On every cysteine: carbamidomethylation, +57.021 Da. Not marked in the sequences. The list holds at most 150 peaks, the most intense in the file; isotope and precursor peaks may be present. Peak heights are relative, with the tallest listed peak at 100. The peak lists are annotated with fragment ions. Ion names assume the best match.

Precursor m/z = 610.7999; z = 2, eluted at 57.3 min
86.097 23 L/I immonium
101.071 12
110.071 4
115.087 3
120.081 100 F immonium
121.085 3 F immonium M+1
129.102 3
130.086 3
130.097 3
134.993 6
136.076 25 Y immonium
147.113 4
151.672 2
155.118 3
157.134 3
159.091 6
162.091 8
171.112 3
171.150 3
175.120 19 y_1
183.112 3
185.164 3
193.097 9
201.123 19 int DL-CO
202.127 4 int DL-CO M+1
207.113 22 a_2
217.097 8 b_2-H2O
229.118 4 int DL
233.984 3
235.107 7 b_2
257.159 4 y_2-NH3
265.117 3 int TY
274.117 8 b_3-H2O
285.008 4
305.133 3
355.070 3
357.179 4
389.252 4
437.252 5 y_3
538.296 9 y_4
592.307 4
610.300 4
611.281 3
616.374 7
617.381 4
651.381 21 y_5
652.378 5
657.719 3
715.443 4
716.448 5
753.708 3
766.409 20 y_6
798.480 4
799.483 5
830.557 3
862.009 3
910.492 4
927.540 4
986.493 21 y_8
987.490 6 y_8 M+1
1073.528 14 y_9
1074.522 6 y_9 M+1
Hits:
1. FSGYDLTYVR (0.99)
Modified residues: none
Elemental formula: C57H81N13O17
Calculated mass: 1219.5873 Da
Precursor mass error: -1.7 ppm
Cleavages seen: 7 of 9
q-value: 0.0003
Residues the ladder does not order: G3-Y4, Y8-V9

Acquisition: Protease: trypsin. Instrument = Q Exactive; fragmentation = HCD.